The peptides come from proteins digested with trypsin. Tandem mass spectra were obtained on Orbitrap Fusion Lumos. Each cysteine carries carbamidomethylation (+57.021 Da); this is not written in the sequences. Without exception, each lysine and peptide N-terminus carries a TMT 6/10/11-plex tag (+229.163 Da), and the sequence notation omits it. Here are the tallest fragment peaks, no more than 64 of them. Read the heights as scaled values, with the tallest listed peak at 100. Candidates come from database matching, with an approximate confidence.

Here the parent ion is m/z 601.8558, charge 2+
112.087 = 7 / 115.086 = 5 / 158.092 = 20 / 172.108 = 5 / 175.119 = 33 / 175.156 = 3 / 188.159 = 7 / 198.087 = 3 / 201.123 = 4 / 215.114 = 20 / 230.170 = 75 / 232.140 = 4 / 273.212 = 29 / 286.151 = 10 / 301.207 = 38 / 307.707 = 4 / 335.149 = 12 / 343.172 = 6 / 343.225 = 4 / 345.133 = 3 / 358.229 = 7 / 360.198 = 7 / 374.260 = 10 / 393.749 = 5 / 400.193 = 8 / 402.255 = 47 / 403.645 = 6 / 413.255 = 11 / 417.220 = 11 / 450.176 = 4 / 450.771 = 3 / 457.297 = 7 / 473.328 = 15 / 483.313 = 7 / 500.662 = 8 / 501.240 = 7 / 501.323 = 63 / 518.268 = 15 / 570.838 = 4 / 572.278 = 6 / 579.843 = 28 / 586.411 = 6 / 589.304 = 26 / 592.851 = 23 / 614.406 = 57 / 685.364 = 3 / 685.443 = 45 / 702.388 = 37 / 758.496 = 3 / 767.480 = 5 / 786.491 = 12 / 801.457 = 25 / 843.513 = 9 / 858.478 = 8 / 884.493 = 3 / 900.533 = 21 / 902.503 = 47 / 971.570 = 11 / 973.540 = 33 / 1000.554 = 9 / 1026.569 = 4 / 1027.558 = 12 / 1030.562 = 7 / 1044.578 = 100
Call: ATVLATGGAGR, 99%
PTMs: only the fixed ones | Chemical formula: C48[13C]4H92N15[15N]O16 | Precursor error: -0.9 ppm | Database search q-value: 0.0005 | Measured neutral mass: 1201.697 Da
Matched peaks: {"112.087": "imm(R-NH3)", "158.092": "y1-NH3", "175.119": "y1", "201.123": "int(TV)", "215.114": "y2-NH3", "230.170": "tag ion", "232.140": "y2", "273.212": "a1", "286.151": "y3-NH3", "301.207": "b1", "343.172": "y4-NH3", "360.198": "y4", "374.260": "a2", "400.193": "y5-NH3", "402.255": "b2", "417.220": "y5", "473.328": "a3", "483.313": "b3-H2O", "501.240": "y6-NH3", "501.323": "b3", "518.268": "y6", "572.278": "y7-NH3", "586.411": "a4", "589.304": "y7", "592.851": "precursor-H2O^2", "614.406": "b4", "685.364": "y8-NH3", "685.443": "b5", "702.388": "y8", "758.496": "a6", "786.491": "b6", "801.457": "y9", "843.513": "b7", "884.493": "y10-H2O", "900.533": "b8", "902.503": "y10", "971.570": "b9"}